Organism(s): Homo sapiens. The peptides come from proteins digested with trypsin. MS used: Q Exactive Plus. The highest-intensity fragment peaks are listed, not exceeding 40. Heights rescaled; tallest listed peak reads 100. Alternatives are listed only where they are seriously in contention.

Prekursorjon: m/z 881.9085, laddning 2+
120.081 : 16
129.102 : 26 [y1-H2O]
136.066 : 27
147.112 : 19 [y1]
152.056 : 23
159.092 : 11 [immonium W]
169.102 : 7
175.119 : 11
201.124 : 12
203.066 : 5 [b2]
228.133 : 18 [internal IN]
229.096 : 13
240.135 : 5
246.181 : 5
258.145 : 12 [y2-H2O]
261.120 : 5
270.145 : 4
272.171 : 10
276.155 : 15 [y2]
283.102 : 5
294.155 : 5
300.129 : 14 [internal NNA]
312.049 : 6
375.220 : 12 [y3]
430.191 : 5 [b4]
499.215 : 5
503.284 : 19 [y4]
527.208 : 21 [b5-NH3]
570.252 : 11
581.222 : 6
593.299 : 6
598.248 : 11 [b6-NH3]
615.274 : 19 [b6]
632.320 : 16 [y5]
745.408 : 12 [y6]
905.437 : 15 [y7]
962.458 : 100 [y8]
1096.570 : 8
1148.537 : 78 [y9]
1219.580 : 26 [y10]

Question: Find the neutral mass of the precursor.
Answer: It is 1761.802 Da, since (m/z − 1.00728) × 2 gives that value.

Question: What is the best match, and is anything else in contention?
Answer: SDINNAWGC(cam)LEQVEK
Match confidence: very strong